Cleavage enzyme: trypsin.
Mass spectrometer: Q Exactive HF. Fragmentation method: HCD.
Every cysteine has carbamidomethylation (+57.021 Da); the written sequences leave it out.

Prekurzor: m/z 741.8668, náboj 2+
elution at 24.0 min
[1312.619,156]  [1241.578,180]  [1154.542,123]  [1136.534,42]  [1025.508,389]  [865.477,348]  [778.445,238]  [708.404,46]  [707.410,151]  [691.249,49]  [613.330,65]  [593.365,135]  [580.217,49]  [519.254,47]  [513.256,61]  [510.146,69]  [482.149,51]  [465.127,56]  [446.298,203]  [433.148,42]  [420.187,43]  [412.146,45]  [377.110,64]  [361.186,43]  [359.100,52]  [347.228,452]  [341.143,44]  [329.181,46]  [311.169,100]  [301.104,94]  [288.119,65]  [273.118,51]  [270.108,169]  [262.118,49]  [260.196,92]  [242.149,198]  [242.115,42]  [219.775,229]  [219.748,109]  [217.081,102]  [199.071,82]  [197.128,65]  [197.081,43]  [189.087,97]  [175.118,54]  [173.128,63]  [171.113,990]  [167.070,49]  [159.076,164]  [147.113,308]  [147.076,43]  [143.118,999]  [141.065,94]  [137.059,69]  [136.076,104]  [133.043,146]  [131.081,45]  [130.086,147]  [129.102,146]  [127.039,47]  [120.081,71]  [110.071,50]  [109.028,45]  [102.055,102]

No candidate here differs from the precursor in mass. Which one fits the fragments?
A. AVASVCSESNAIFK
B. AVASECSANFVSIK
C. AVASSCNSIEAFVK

Chosen: B (AVASECSANFVSIK). Counting the matched b and y ions gives 7 for A, 16 for B and 7 for C.

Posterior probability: 0.99
What each peak is:
- Imm-E, 102.055
- Imm-F, 120.081
- y1-H2O, 129.102
- y1-NH3, 130.086
- int AS-CO, 131.081
- Imm-C(cam), 133.043
- int AS-H2O, 141.065
- a2, 143.118
- y1, 147.113
- int AS, 159.076
- b2, 171.113
- int SE-CO, 189.087
- int SE-H2O, 199.071
- int SE, 217.081
- b3, 242.149
- y2, 260.196
- int NF, 262.118
- int ASE-H2O, 270.108
- int SAN, 273.118
- int ASE, 288.119
- b4-H2O, 311.169
- b4, 329.181
- y3, 347.228
- int SEC-H2O, 359.100
- int NFV, 361.186
- int SEC, 377.110
- int SANF, 420.187
- int CSAN, 433.148
- y4, 446.298
- y9++, 513.256
- y5, 593.365
- y6, 707.410
- y7, 778.445
- y8, 865.477
- y9, 1025.508
- y10-H2O, 1136.534
- y10, 1154.542
- y11, 1241.578
- y12, 1312.619